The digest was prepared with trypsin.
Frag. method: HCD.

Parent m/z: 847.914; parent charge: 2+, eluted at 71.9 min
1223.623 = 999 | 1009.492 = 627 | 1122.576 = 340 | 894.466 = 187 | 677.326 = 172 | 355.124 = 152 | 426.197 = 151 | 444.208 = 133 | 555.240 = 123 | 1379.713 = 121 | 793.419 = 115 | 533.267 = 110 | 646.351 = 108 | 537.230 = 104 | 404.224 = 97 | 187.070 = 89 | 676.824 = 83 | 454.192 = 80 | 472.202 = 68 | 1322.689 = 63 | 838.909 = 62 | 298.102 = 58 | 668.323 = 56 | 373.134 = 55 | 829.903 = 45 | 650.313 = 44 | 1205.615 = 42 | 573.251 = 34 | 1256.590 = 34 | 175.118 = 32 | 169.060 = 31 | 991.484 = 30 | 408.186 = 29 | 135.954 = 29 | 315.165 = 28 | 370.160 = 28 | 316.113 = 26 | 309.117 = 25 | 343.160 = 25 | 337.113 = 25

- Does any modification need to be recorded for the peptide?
  None.

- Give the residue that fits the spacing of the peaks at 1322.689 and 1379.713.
  Gap of 57.024 observed, consistent with residue mass 57.021 for glycine (G).

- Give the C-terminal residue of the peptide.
  Arginine [R].

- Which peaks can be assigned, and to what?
  169.060 [b2-H2O], 175.118 [y1], 187.070 [b2], 298.102 [b3-H2O], 316.113 [b3], 343.160 [int. GEGV], 355.124 [b4-H2O], 373.134 [b4], 404.224 [y3], 444.208 [a5], 454.192 [b5-H2O], 472.202 [b5], 533.267 [y4], 555.240 [b6-H2O], 573.251 [b6], 646.351 [y5], 668.323 [b7-H2O], 793.419 [y6], 838.909 [p-H2O 2+], 894.466 [y7], 991.484 [y8-H2O], 1009.492 [y8], 1122.576 [y9], 1205.615 [y10-H2O], 1223.623 [y10], 1322.689 [y11], 1379.713 [y12]

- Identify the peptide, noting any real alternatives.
  1. EGEGVTIDTFLETQR | almost certain

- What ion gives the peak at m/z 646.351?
  Assignment for m/z 646.351: y5, i.e. the last 5 residues (LETQR), charge 1+.

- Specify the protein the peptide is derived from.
  BY PROTMAP: gi|472587133|gb|EMS24632.1| Sds3-like family protein [Rhodosporidium toruloides NP11] gi|647394681|emb|CDR35914.1| RHTO0S01e10044g1_1 [Rhodosporidium toruloides] (FGENESH: predicted gene_2.442, A0A0K3C9T3, Rhodotorula toruloides), residues 173 to 187; the same sequence is also encoded elsewhere (other genes: 3).